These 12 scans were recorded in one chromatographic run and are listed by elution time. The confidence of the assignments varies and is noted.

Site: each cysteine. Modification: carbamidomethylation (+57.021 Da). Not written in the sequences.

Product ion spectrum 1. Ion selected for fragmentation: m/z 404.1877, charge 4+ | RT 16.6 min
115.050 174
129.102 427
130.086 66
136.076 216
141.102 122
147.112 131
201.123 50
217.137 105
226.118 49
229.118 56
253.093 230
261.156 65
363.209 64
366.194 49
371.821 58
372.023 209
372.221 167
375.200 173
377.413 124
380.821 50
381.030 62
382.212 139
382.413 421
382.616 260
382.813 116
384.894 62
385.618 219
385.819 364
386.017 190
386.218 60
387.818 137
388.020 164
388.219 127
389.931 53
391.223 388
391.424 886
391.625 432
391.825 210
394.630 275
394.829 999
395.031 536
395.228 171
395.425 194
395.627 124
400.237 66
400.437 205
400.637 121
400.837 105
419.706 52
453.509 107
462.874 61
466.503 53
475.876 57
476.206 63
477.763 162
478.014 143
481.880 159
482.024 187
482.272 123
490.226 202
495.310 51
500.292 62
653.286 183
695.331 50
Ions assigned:
129.102 → y1-H2O
130.086 → y1-NH3
136.076 → imm. Y
147.112 → y1
201.123 → a2
229.118 → b2
261.156 → y2
375.200 → y3
490.226 → y4
653.286 → y5
Hits: {"IDHHTDK(gg)YDNNK": 0.90}
PTMs: a diglycine remnant of ubiquitin on K7
Cleavages seen: 6 of 11
Organism: Mus musculus
Stretches of unproven order: I1-D2, H3-K7

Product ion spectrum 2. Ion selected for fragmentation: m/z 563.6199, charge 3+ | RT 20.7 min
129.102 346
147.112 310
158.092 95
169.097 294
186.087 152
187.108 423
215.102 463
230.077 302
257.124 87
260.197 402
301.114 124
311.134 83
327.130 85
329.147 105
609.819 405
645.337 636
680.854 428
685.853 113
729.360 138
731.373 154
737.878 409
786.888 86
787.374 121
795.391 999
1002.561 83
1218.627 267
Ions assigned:
129.102 → y1-H2O
147.112 → y1
158.092 → int(NA-CO)
186.087 → int(NA)
187.108 → a2
215.102 → b2
230.077 → int(DN)
257.124 → int(NAA)
260.197 → y2
301.114 → int(DNA)
311.134 → b3-H2O
329.147 → b3
609.819 → y9++
645.337 → y10++
680.854 → y11++
729.360 → y12-NH3++
737.878 → y12++
795.391 → y13++
1002.561 → y7
1218.627 → y9
Hits: {"VDNAASEK(gg)NKEELK": 0.60, "VDNAASEKNK(gg)EELK": 0.40}
Too few site-determining ions to place the modification firmly.

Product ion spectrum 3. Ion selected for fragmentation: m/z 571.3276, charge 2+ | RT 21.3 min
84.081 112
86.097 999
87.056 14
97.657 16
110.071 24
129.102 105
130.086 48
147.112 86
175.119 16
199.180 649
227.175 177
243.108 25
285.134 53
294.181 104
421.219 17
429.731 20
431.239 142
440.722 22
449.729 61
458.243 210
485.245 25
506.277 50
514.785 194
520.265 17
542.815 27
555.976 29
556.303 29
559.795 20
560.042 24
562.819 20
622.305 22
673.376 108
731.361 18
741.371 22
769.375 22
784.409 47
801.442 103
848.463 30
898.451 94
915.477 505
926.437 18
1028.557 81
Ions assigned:
84.081 → imm. K-NH3
86.097 → imm. L/I
87.056 → imm. N
110.071 → imm. H
129.102 → y1-H2O
130.086 → y1-NH3
147.112 → y1
199.180 → a2
227.175 → b2
243.108 → int(NQ)
285.134 → int(HF)
294.181 → y2
431.239 → y3
449.729 → y6-NH3++
458.243 → y6++
485.245 → int(NQK(gg))
514.785 → y7++
562.819 → precursor-NH3++
622.305 → int(NQK(gg)H)
673.376 → y4
784.409 → y5-NH3
801.442 → y5
898.451 → y6-NH3
915.477 → y6
1028.557 → y7
Hits: {"IINQK(gg)HFK": 0.99}
PTMs: a diglycine remnant of ubiquitin on K5
Cleavages seen: 7 of 7
Stretches of unproven order: none

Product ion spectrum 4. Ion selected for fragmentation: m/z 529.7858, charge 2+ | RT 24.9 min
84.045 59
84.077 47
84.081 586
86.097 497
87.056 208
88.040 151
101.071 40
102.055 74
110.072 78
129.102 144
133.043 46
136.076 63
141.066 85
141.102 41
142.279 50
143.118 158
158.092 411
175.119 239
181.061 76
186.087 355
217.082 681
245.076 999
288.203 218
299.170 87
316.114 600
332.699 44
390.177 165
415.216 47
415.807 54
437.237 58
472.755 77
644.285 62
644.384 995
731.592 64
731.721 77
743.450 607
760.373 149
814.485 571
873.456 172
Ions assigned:
84.045 → imm. E-H2O
86.097 → imm. L/I
87.056 → imm. N
88.040 → a1
102.055 → imm. E
158.092 → y1-NH3
175.119 → y1
217.082 → a2
245.076 → b2
288.203 → y2
316.114 → b3
644.384 → y4
743.450 → y5
814.485 → y6
Hits: {"DEAVNK(gg)IR": 0.90}
PTMs: a diglycine remnant of ubiquitin on K6
Cleavages seen: 5 of 7
Organism: Mus musculus
Stretches of unproven order: D1-E2, N5-K6

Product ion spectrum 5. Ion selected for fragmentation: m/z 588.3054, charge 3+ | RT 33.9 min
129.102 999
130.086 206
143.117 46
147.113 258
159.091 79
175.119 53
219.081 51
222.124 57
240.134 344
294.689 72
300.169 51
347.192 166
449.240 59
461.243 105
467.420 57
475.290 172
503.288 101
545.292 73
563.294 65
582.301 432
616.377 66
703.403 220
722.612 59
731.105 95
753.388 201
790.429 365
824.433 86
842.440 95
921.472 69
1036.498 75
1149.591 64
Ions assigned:
129.102 → y1-H2O
130.086 → y1-NH3
147.113 → y1
219.081 → int(MS)
240.134 → b2-H2O
294.689 → y5++
300.169 → int(GK(gg))
347.192 → y3
461.243 → y8++
475.290 → y4
545.292 → y14+++
582.301 → precursor-H2O+++
703.403 → y6
753.388 → y13++
790.429 → y7
824.433 → b7-H2O
842.440 → b7
921.472 → y8
1036.498 → y9
1149.591 → y10
Hits: {"EKGGK(gg)LDMSDLKAEK": 0.98}
PTMs: a diglycine remnant of ubiquitin on K5
Cleavages seen: 11 of 14
Stretches of unproven order: G3-K5, A13-E14

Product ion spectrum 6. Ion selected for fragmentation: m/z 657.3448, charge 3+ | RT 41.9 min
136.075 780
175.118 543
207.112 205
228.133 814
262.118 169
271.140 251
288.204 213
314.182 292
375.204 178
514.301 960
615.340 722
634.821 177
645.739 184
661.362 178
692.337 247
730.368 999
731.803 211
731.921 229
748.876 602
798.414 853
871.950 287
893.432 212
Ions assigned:
175.118 → y1
228.133 → b2
262.118 → int(NF)
375.204 → b3
634.821 → y11++
661.362 → y7
692.337 → y12++
748.876 → y13++
798.414 → y8
871.950 → y15++
Hits: {"INFVIDNNK(gg)HTGAVSAR": 0.99}
PTMs: a diglycine remnant of ubiquitin on K9
Cleavages seen: 8 of 16
Organism: Mus musculus
Stretches of unproven order: I1-N2, N7-K9, T11-A16

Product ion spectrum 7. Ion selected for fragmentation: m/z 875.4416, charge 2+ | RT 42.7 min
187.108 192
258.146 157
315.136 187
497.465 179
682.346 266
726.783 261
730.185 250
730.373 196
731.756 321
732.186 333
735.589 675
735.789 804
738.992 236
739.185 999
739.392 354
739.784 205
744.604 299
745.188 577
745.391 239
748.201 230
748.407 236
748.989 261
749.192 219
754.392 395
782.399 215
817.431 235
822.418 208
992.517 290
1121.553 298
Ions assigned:
187.108 → b2
258.146 → b3
682.346 → y11++
782.399 → y13++
822.418 → y7
992.517 → y9
1121.553 → y10
Hits: {"SVAEK(gg)EAVANFTNQK": 0.90}
PTMs: a diglycine remnant of ubiquitin on K5
Cleavages seen: 6 of 14
Organism: Mus musculus
Stretches of unproven order: S1-V2, A7-V8, A9-K15

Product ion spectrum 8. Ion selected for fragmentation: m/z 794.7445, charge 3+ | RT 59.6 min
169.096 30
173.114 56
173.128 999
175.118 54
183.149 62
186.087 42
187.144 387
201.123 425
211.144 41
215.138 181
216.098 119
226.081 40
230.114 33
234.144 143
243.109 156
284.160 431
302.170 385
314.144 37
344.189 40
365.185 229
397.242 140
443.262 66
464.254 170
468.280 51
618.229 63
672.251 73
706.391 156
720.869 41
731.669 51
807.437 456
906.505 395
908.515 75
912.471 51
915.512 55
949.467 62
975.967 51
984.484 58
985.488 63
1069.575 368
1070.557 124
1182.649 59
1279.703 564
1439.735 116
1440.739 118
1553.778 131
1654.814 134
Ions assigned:
173.128 → a2
183.149 → int(PL-CO)
186.087 → int(AN)
187.144 → int(IT-CO)
201.123 → b2
211.144 → int(PL)
215.138 → int(IT)
216.098 → int(TN)
230.114 → int(QT)
234.144 → y2
243.109 → int(NQ)
284.160 → b3-H2O
302.170 → b3
314.144 → int(ANQ)
344.189 → int(TK(gg))
365.185 → y3
397.242 → b4-H2O
443.262 → int(VTK(gg))
464.254 → y4
468.280 → b5-H2O
706.391 → y5
807.437 → y6
906.505 → y7
975.967 → y16-NH3++
984.484 → y16++
1069.575 → y8
1182.649 → y9
1279.703 → y10
1439.735 → y11
1440.739 → y11 13C
1553.778 → y12
1654.814 → y13
Hits: {"SITIANQTNCPLYVTK(gg)VMSK": 0.99}
PTMs: a diglycine remnant of ubiquitin on K16
Cleavages seen: 15 of 19
Organism: Mus musculus
Stretches of unproven order: S1-I2, A5-Q7, S19-K20

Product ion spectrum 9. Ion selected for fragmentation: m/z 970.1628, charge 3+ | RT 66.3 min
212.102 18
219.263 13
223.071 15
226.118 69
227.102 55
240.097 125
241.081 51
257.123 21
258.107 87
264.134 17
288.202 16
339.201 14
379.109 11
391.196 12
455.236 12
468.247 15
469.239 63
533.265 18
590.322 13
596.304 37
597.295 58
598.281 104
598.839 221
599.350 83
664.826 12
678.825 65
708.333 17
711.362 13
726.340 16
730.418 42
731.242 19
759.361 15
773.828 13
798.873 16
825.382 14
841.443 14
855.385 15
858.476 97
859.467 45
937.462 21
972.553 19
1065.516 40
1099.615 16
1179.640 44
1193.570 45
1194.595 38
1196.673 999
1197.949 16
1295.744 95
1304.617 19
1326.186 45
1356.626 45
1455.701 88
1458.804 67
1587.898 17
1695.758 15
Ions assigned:
226.118 → int(QP)
227.102 → int(PE)
240.097 → b2-H2O
241.081 → b2-NH3
257.123 → int(QQ)
258.107 → b2
288.202 → y2
339.201 → int(PQL)
391.196 → int(QYV)
468.247 → int(PELQ)
469.239 → int(PEK(gg))
590.322 → y10-NH3++
596.304 → int(PELQQ)
597.295 → int(QPEK(gg))
598.281 → int(PEK(gg)E)
598.839 → y10++
599.350 → y5-NH3
708.333 → b5-H2O
726.340 → b5
730.418 → y6
759.361 → int(PELQQY)
841.443 → y7-NH3
855.385 → b6
858.476 → y7
1099.615 → y9
1179.640 → y10-NH3
1196.673 → y10
1295.744 → y11
1304.617 → b10-H2O
1326.186 → y21++
1458.804 → y12
Hits: {"EQPEK(gg)EPELQQYVPQLQNNTILR": 0.90}
PTMs: a diglycine remnant of ubiquitin on K5
Cleavages seen: 10 of 22
Organism: Mus musculus
Stretches of unproven order: E1-Q2, P3-K5, P7-Q11, Q15-L16, N18-I21, L22-R23

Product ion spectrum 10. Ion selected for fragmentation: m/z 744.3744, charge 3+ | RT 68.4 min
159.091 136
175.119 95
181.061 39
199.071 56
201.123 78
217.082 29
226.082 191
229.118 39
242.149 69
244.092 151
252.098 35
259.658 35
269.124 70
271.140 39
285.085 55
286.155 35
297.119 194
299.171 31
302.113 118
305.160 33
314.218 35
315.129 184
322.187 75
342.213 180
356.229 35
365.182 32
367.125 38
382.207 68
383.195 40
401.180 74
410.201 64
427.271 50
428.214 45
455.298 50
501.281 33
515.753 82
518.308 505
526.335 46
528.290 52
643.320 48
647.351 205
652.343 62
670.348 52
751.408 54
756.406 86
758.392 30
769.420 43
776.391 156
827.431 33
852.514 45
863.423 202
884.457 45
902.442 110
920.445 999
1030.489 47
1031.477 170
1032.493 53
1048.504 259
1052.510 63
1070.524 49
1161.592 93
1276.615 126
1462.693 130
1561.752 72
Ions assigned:
159.091 → imm. W
175.119 → y1
199.071 → int(SE-H2O)
201.123 → int(DL-CO)
217.082 → int(SE)
226.082 → b2-H2O
229.118 → int(DL)
242.149 → int(LQ)
244.092 → b2
259.658 → y4++
286.155 → int(VW)
297.119 → b3-H2O
299.171 → int(NAL)
302.113 → int(WD)
305.160 → y2-NH3
314.218 → int(K(gg)V-CO)
315.129 → b3
322.187 → y2
342.213 → int(K(gg)V)
356.229 → int(LK(gg))
401.180 → int(VWD)
410.201 → b4-H2O
428.214 → b4
455.298 → int(LK(gg)V)
501.281 → y4-NH3
515.753 → y9-H2O++
518.308 → y4
526.335 → int(ALK(gg)V)
528.290 → int(K(gg)VW)
643.320 → int(K(gg)VWD)
647.351 → y5
652.343 → b5-H2O
670.348 → b5
751.408 → b6-H2O
769.420 → b6
776.391 → y6
863.423 → y7
920.445 → y8
1030.489 → y9-H2O
1031.477 → y9-NH3
1048.504 → y9
1052.510 → b8-H2O
1070.524 → b8
1161.592 → y10
1276.615 → y11
1462.693 → y12
1561.752 → y13
Hits: {"ENALK(gg)VWDLQGSEEPVFR": 0.99}
PTMs: a diglycine remnant of ubiquitin on K5
Cleavages seen: 15 of 17
Organism: Mus musculus
Stretches of unproven order: E1-N2, P15-V16

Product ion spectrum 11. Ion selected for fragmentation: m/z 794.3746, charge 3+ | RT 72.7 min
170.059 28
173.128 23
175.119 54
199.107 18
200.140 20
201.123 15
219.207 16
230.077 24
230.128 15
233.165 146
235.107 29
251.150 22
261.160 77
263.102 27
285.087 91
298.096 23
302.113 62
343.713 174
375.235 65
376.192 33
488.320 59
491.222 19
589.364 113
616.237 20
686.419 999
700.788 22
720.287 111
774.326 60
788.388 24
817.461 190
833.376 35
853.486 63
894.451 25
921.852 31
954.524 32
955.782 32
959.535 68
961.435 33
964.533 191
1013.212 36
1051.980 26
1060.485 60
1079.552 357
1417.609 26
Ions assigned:
173.128 → int(LS-CO)
175.119 → y1
199.107 → int(PT)
201.123 → int(LS)
230.077 → int(DN)
235.107 → int(DF-CO)
263.102 → int(DF)
302.113 → b2
343.713 → y6++
375.235 → y3
488.320 → y4
589.364 → y5
686.419 → y6
700.788 → b11-NH3++
817.461 → y7
964.533 → y8
1051.980 → b17-NH3++
1060.485 → b17++
1079.552 → y9
Hits: {"WDETK(gg)GEDNIDFMPTILSR": 0.99}
PTMs: a diglycine remnant of ubiquitin on K5
Cleavages seen: 10 of 18
Organism: Mus musculus
Stretches of unproven order: W1-D2, E3-I10

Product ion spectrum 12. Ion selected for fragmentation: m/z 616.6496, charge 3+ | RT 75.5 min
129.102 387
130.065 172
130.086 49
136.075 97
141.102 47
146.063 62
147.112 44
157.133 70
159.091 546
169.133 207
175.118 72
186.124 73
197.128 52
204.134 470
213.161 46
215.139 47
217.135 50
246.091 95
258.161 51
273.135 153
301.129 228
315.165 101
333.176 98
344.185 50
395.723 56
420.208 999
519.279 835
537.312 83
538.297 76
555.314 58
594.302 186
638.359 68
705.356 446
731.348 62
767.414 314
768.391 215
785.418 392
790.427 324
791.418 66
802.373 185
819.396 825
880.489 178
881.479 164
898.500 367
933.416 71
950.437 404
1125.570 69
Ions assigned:
129.102 → y1-H2O
130.086 → y1-NH3
147.112 → y1
159.091 → imm. W
186.124 → y2-H2O
197.128 → int(LT-H2O)
204.134 → y2
215.139 → int(LT)
246.091 → int(MN)
273.135 → int(NW-CO)
301.129 → int(NW)
315.165 → y3-H2O
333.176 → y3
420.208 → y4
519.279 → y5
537.312 → b4-H2O
538.297 → b4-NH3
638.359 → b5-H2O
705.356 → y6
767.414 → b6-H2O
768.391 → b6-NH3
785.418 → b6
802.373 → y7-NH3
819.396 → y7
880.489 → b7-H2O
881.479 → b7-NH3
898.500 → b7
933.416 → y8-NH3
950.437 → y8
1125.570 → b9-H2O
Hits: {"QK(gg)ALTELMNWVSEGK": 0.99}
PTMs: a diglycine remnant of ubiquitin on K2
Cleavages seen: 9 of 14
Organism: Mus musculus
Stretches of unproven order: Q1-E6

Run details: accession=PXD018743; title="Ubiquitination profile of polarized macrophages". The material is from Mus musculus. Urea lysis, DTT reduction, iodoacetamide alkylation, trypsin digestion, C18 desalting, K-ε-GG antibody enrichment (PTMScan); nanoLC on 30 cm C18 column, Q Exactive Plus data-dependent top 10, positive mode. Sample conditions: material: macrophages; treatment: lipopolysaccharide; extract: K-ε-GG ubiquitin remnant peptide enrichment. Digestion enzyme: trypsin. Frag. method: HCD.